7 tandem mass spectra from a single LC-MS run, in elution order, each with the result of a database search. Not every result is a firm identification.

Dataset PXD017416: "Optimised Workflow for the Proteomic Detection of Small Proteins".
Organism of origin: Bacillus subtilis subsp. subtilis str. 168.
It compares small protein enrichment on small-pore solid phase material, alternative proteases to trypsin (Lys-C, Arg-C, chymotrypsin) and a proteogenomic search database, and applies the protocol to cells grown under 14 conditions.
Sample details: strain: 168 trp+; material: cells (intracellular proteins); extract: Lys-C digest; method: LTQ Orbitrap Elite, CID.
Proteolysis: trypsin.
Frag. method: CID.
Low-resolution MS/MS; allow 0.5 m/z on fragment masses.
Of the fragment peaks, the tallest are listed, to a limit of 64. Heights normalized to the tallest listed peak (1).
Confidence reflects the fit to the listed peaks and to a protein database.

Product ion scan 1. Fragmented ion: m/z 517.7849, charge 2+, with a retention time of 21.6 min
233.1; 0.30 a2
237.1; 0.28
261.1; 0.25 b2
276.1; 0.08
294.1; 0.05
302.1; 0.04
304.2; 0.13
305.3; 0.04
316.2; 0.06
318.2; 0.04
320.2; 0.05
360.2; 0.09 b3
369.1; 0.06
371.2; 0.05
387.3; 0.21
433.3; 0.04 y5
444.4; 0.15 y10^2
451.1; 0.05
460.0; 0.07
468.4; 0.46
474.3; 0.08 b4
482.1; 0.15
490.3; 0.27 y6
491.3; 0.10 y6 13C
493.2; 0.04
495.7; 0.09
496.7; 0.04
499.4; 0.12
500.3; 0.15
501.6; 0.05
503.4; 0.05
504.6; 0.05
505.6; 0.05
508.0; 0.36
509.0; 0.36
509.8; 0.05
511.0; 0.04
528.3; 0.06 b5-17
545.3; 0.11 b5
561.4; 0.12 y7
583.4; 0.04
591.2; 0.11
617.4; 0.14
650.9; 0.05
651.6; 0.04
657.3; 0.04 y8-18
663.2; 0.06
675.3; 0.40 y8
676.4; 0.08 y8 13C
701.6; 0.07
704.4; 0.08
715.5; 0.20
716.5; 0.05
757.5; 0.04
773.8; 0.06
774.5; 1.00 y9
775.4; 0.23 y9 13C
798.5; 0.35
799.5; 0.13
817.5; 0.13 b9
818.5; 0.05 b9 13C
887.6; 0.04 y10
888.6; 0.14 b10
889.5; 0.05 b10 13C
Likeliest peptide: FIVNAGGASAK
Certainty: 0.99
Not ruled out: none in contention
Monoisotopic mass: 1033.5556 Da
Share of listed intensity explained: 44%
Precursor neutral mass: 1033.555 Da
Residues the ladder does not order: G7-S9

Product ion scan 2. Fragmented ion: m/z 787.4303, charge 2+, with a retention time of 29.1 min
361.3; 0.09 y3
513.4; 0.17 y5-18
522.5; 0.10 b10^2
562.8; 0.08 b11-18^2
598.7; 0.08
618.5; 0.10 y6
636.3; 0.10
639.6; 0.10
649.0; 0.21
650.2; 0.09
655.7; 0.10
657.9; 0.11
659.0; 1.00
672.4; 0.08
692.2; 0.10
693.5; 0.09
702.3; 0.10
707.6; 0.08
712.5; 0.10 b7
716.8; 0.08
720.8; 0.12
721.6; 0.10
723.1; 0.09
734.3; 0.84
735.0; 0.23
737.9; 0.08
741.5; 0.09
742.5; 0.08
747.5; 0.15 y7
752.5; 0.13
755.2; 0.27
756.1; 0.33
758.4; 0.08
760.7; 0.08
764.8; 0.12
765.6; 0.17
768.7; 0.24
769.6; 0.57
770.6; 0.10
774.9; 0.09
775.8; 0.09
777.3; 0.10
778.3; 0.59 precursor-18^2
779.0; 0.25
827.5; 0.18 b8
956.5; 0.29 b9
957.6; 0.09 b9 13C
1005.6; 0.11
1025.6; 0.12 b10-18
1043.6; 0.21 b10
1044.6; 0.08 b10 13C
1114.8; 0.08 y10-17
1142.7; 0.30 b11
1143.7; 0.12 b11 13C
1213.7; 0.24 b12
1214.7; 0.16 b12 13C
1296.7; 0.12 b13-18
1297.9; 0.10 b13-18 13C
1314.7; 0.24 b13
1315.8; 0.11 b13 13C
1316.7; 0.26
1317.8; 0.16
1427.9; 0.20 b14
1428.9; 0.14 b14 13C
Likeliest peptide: [Carbamidomethyl]-GGASLLRDESVATLK
Certainty: 0.60
Not ruled out: none in contention
Precursor neutral mass: 1572.846 Da

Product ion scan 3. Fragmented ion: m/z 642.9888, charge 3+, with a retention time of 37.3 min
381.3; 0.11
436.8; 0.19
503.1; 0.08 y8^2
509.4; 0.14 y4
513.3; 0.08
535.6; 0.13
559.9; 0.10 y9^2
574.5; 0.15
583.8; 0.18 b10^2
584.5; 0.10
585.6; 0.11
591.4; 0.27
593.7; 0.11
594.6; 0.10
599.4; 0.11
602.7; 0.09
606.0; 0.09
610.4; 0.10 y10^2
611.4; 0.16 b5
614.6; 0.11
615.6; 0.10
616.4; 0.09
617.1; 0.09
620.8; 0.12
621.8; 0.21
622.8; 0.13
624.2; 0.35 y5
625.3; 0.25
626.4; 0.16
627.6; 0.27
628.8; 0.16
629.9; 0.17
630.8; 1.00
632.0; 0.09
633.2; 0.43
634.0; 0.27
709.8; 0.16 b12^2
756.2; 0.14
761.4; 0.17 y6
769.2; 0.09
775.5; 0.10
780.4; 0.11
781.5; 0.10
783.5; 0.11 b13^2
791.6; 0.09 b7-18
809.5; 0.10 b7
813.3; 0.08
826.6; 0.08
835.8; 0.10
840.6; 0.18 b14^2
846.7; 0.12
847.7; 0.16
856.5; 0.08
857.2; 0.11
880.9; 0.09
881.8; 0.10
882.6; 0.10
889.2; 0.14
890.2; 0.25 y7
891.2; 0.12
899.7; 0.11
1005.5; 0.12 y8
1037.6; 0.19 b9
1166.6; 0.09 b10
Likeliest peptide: [Delta:H(2)C(2)]-EVRLSPTIDEHDFNTK
Certainty: 0.75
Not ruled out: none in contention
Precursor neutral mass: 1925.945 Da

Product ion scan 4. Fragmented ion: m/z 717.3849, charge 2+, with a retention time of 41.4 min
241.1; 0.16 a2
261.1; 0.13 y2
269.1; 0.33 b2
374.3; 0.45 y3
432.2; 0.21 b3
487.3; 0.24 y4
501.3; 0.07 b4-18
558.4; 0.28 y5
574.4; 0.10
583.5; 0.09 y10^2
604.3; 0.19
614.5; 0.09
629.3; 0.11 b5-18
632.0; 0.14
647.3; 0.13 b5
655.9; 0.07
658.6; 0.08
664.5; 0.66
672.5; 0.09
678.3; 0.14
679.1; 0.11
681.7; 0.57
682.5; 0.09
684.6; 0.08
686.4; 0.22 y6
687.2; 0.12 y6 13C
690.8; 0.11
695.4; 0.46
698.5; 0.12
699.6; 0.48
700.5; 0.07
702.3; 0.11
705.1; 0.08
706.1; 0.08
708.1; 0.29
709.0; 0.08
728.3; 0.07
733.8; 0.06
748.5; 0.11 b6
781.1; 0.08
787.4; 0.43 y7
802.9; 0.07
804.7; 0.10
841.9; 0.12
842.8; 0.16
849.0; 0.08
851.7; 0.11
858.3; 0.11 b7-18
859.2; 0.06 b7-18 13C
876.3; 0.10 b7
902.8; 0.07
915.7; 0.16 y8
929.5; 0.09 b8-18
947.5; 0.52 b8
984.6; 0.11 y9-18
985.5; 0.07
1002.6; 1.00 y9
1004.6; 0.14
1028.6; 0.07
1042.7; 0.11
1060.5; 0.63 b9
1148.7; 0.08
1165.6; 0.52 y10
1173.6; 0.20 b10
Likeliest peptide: [Delta:H(2)C(2)]-ELYSQTQAILNK
Certainty: 0.85
Not ruled out: none in contention
Monoisotopic mass: 1432.7562 Da
Share of listed intensity explained: 54%
Precursor neutral mass: 1432.755 Da
Residues the ladder does not order: E1-L2, N11-K12

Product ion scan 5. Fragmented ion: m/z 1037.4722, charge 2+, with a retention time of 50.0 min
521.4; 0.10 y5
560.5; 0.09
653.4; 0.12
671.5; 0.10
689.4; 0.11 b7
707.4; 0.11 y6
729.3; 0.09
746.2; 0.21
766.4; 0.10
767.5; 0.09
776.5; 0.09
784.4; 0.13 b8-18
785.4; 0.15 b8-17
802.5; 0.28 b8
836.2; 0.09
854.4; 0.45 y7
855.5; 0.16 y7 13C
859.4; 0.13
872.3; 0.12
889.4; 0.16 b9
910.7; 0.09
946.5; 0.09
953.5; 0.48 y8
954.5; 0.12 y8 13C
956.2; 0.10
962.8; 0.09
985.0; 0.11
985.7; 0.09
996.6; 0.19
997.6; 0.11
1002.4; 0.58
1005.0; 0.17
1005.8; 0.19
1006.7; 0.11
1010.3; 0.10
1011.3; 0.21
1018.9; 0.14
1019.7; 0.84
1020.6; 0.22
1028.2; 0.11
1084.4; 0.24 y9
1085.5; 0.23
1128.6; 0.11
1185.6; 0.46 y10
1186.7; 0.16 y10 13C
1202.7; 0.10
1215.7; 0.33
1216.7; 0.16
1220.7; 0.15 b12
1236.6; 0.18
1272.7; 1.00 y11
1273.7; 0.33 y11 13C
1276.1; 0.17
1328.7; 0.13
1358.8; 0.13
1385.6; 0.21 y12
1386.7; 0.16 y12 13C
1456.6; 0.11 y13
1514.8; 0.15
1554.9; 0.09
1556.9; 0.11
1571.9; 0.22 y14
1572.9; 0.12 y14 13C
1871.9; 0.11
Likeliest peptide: NSSTIDALSTMVM[Oxidation]E[Carbamidomethyl]GSMVK
Certainty: 0.20
Not ruled out: NSSTIDALSTMVM[Oxidation]EGSM[Carbamidomethyl]VK - 0.15
The site of the modification is ambiguous.
Precursor neutral mass: 2072.930 Da

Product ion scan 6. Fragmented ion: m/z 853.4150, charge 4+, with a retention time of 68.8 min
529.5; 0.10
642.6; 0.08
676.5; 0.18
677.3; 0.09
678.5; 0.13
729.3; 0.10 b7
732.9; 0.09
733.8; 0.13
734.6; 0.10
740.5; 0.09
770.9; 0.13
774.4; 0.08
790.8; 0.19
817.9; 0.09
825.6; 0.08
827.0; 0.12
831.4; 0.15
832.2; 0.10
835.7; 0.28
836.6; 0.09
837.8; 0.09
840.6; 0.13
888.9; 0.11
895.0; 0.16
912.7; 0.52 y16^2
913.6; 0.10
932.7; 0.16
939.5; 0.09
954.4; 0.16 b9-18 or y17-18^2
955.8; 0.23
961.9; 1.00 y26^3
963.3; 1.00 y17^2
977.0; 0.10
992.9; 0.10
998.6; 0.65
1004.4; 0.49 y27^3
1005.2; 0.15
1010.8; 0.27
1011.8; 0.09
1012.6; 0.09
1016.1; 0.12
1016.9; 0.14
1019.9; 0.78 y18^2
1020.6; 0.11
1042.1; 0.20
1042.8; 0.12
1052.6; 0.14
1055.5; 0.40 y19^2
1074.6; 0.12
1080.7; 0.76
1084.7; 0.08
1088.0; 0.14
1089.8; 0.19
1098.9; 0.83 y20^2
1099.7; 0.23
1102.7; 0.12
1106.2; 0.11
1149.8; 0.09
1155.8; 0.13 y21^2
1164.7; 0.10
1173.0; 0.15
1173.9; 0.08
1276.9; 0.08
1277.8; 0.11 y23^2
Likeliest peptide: ATDLQSIQDEISALTDEIDGISN[Deamidated]RTEFN[Deamidated]GKK
Certainty: 0.45
Not ruled out: ATDLQSIQDEISALTDEIDGISNR[Deamidated]TEFN[Deamidated]GKK - 0.05; ATDLQSIQ[Deamidated]DEISALTDEIDGISNRTEFN[Deamidated]GKK - 0.05
The site of the modification is ambiguous.
Precursor neutral mass: 3409.631 Da

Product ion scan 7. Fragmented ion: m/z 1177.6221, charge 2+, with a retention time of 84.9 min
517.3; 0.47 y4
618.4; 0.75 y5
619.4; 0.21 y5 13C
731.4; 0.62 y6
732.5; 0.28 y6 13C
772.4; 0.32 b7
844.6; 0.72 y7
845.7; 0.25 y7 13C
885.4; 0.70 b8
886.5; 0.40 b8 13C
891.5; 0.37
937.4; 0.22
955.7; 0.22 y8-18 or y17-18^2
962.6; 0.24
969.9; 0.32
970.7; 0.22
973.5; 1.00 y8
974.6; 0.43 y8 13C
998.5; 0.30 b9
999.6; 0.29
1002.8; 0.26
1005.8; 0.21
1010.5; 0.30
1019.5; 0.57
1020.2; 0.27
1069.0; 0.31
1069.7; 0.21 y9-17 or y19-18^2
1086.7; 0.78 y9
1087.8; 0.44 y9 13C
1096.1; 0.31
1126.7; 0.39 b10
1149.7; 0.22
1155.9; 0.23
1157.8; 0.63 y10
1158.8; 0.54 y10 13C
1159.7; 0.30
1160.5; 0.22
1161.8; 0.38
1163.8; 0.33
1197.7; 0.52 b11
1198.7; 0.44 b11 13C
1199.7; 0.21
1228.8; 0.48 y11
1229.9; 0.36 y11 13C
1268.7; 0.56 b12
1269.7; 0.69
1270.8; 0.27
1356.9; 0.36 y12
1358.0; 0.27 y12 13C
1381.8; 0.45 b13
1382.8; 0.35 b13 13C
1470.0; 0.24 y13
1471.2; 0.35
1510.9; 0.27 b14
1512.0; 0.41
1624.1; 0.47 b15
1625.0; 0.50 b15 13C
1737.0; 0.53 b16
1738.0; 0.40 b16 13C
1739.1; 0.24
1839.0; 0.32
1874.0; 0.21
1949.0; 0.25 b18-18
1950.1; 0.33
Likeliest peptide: [Delta:H(2)C(2)]-DGEVTDEILQAALEIITEQLK
Certainty: 0.85
Not ruled out: none in contention
Monoisotopic mass: 2353.2264 Da
Share of listed intensity explained: 65%
Precursor neutral mass: 2353.230 Da
Residues the ladder does not order: D1-E7, E18-K21